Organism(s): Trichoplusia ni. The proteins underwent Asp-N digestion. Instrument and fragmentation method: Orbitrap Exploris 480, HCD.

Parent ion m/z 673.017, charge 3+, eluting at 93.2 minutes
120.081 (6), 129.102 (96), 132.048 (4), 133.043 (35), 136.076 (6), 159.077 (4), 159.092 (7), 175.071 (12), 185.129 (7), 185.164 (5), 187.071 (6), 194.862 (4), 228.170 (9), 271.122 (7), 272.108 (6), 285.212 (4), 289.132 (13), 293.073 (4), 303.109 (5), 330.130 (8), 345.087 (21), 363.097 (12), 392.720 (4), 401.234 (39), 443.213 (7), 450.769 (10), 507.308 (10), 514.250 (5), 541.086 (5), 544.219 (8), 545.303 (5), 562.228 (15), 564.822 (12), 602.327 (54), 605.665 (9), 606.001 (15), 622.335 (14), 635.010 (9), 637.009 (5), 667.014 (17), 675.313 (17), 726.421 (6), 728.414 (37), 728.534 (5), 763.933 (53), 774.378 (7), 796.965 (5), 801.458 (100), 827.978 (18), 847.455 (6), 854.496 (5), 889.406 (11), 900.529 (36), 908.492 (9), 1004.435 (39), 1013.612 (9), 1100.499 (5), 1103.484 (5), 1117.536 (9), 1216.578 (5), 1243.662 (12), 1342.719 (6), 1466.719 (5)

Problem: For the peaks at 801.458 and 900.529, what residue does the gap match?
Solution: gap=99.071; residue=valine (V); residue mass=99.068

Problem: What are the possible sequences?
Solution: DSC[Carbamidomethyl]KALVDDLVKAGLRAEG
Certainty: confident

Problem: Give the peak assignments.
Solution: 545.30 -> y5 | 602.33 -> y6 +G | 801.46 -> y8 +KA | 401.23 -> y8(2+) | 900.53 -> y9 +V | 450.77 -> y9(2+) | 1013.61 -> y10 +L | 507.31 -> y10(2+) | 564.82 -> y11(2+) +D | 1243.66 -> y12 +D | 622.34 -> y12(2+) | 1342.72 -> y13 +V | 728.41 -> y14(2+) +L | 763.93 -> y15(2+) +A | 827.98 -> y16(2+) +K | 605.67 -> y17(3+) +C[Carbamidomethyl] | 363.10 -> b3 +DSC[Carbamidomethyl] | 562.23 -> b5 +KA | 675.31 -> b6 +L | 774.38 -> b7 +V | 889.41 -> b8 +D | 1004.44 -> b9 +D | 1216.58 -> b11 +LV | 187.07 -> y2-H2O | 392.72 -> y8-NH3(2+) | 345.09 -> b3-H2O | 544.22 -> b5-H2O | 1100.50 -> b10-NH3 | 175.07 -> a2 | 667.01 -> parent-H2O(3+) | 185.13 -> internal AL | 228.17 -> internal VK | 289.13 -> internal C[Carbamidomethyl]K | 330.13 -> internal VDD | 443.21 -> internal LVDD | 133.04 -> imm(C(cam)) | 606.00 -> y17(3+)+i